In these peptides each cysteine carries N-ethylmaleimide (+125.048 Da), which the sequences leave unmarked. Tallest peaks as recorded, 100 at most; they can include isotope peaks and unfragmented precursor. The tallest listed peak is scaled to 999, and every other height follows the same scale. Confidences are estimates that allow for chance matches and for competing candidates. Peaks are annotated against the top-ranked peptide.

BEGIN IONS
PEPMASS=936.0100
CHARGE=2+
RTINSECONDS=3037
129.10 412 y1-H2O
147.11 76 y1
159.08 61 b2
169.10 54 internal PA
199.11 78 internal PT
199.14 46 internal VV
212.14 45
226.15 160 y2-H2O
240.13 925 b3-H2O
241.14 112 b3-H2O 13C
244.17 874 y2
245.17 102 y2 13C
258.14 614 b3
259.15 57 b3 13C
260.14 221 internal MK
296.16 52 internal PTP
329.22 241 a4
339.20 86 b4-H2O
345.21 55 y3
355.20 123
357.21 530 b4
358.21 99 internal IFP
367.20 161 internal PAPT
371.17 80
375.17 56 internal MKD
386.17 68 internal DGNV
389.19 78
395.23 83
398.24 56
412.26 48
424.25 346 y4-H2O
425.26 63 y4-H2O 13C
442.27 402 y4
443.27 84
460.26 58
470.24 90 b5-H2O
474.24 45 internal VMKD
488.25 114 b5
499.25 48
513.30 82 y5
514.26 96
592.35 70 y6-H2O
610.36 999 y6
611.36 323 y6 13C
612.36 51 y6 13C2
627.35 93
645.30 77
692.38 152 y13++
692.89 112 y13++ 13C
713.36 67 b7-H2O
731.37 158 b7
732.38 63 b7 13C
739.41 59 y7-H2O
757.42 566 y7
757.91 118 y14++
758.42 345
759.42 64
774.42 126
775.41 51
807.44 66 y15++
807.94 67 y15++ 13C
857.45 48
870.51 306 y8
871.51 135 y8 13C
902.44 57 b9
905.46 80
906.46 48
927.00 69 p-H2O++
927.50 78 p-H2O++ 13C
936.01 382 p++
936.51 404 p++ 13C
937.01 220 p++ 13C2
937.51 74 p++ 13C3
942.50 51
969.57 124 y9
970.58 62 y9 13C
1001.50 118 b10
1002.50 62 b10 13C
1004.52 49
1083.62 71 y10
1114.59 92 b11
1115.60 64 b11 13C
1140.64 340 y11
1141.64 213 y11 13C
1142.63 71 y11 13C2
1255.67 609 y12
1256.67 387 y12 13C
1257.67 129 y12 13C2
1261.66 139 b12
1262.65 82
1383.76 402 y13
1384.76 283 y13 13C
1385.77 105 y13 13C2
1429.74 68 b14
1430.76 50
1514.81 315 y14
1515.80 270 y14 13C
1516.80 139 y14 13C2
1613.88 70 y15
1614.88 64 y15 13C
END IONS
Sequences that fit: {"GTVVMKDGNVIFPAPTPK": "99%"}
Modifications: none
Calculated monoisotopic mass: 1870.0023 Da
Mass error: +1.7 ppm
Bond coverage: 16 of 17
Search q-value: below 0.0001
From protein: proton-translocating NAD(P)(+) transhydrogenase (Nnt, A0A8I6A0P0)
Neutral mass: 1870.005 Da
Order taken from the database: G1-T2

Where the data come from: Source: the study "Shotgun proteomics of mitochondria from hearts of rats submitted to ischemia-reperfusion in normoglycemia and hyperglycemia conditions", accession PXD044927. Sample from Rattus norvegicus. Conditions of this sample: material: cardiac mitochondria; treatment: ex vivo ischemia-reperfusion; medium: hyperglycemic Krebs-Henseleit buffer. Proteins were cut into peptides with trypsin. The data come from Q Exactive HF.